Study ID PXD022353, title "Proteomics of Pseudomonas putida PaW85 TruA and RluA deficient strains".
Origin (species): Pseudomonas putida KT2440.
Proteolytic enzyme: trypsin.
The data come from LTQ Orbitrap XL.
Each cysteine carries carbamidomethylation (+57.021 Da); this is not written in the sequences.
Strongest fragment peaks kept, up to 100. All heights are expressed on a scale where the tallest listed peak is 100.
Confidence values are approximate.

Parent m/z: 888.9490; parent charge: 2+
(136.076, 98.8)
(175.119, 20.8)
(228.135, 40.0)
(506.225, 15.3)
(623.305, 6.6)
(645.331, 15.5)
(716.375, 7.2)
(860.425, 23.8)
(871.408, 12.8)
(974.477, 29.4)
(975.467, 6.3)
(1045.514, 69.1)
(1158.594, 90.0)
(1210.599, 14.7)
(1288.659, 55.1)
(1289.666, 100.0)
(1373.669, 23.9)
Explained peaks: [(175.12, "y1"), (716.38, "y6"), (860.43, "y8"), (1045.51, "y10"), (506.23, "b4"), (974.48, "b9"), (1158.59, "b11"), (228.14, "int(IN)"), (136.08, "imm(Y)")]
Matches:
#1 YDINILANGSPAIEMR [strong]
Modified residues: none; Mass error: -2.3 ppm; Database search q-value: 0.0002; Taxon: Pseudomonas putida; Precursor neutral mass: 1775.883 Da; Order not shown by the fragments: Y1-N4, A7-N8, A12-M15